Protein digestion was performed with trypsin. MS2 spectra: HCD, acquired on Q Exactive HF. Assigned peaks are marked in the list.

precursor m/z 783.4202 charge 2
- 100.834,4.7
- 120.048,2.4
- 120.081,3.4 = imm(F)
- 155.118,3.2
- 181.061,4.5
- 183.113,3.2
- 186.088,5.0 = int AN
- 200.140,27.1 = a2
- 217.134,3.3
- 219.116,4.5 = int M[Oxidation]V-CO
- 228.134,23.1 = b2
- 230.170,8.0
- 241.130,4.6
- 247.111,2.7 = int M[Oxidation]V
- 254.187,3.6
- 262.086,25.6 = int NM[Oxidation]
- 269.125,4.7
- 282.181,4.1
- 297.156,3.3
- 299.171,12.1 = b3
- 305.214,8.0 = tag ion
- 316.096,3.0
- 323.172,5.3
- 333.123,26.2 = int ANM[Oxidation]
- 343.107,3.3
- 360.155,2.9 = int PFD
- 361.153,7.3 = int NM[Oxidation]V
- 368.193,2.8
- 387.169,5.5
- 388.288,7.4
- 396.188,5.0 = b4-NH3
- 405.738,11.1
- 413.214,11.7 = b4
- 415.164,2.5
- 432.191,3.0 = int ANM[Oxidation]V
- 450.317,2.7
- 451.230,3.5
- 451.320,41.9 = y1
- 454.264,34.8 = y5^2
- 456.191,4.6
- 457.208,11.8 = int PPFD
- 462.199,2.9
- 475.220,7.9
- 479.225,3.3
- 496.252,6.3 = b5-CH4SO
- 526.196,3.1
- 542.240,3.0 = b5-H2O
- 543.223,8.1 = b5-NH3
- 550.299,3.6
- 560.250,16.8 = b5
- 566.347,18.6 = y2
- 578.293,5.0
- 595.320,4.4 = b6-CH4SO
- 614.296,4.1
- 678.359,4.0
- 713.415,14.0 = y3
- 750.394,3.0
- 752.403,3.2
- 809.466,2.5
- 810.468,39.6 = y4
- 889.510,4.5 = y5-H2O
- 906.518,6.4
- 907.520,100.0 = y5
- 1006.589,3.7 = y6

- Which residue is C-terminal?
  Lysine, K.

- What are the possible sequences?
  NIANM[Oxidation]VPPFDK[TMTpro] (very strong, 99%)

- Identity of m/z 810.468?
  The peak at m/z 810.468 is y4: the last 4 residues (PFDK), charge 1+.

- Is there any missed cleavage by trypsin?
  None were missed.